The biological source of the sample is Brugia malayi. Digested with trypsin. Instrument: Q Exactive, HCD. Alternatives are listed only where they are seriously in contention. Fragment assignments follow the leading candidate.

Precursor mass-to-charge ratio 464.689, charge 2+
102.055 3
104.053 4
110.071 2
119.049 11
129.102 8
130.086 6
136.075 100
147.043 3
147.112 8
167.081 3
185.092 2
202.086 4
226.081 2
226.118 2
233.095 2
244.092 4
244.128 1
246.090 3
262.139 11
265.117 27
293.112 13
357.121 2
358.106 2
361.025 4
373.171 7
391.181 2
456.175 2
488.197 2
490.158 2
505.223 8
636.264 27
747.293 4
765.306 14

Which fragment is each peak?
y1	147.112
y2	262.139
y3	391.181
y4	505.223
y5	636.264
y6	765.306
b2	293.112
y1-H2O	129.102
y1-NH3	130.086
y2-H2O	244.128
y3-H2O	373.171
y4-NH3	488.197
y6-H2O	747.293
a2	265.117
precursor-NH3(2+)	456.175
int NE-H2O	226.081
int NE	244.092
int MN	246.090
int MNED	490.158
immonium E	102.055
immonium M	104.053
immonium Y	136.075

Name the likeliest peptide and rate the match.
* YEMNEDK, 99%